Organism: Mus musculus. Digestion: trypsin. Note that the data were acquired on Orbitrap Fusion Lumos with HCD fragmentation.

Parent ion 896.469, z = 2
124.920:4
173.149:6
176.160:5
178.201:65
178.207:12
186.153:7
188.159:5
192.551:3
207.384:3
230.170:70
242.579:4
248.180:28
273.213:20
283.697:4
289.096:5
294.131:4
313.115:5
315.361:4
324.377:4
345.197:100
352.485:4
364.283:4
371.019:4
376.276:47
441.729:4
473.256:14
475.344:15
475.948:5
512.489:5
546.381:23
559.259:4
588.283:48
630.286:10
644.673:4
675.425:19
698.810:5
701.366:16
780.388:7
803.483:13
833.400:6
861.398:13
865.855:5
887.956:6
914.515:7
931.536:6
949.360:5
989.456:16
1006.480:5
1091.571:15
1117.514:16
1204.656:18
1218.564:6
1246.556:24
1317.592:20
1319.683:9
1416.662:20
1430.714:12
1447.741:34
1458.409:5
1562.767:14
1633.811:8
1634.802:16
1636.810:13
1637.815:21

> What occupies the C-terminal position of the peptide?
That is lysine (K).

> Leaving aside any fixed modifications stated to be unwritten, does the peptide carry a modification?
Yes, the peptide is modified: a TMT 6/10/11-plex tag on the N-terminus, deamidation on N1, carbamidomethylation on C5 and a TMT 6/10/11-plex tag on K11.

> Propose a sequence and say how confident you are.
  [TMT6plex]-N[Deamidated]QDLC[Carbamidomethyl]QQEAVK[TMT6plex] | near certain, 99%

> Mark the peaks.
345.197 b1
230.170 whole tag
588.283 b3
376.276 y1
1447.741 y10
1246.556 b8
546.381 y3
1416.662 b10
1317.592 b9
675.425 y4
1204.656 y8
701.366 b4
1117.514 b7
989.456 b6
1091.571 y7
475.344 y2
473.256 b2
803.483 y5
861.398 b5
1430.714 y10-NH3
1319.683 y9
914.515 y6-NH3
1218.564 a8
887.956 p-NH3++
931.536 y6
833.400 a5
289.096 int C[Carbamidomethyl]Q

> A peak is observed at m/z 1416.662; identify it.
m/z 1416.662 is identified as b10, representing the first 10 residues (NQDLCQQEAV), charge 1+.

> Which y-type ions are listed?
y1, y2, y3, y4, y5, y6, y7, y8, y9 and y10.

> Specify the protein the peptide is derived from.
Protein disulfide-isomerase A5 (Pdia5, Q921X9), residues 459 to 469.

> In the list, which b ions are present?
b1, b2, b3, b4, b5, b6, b7, b8, b9 and b10.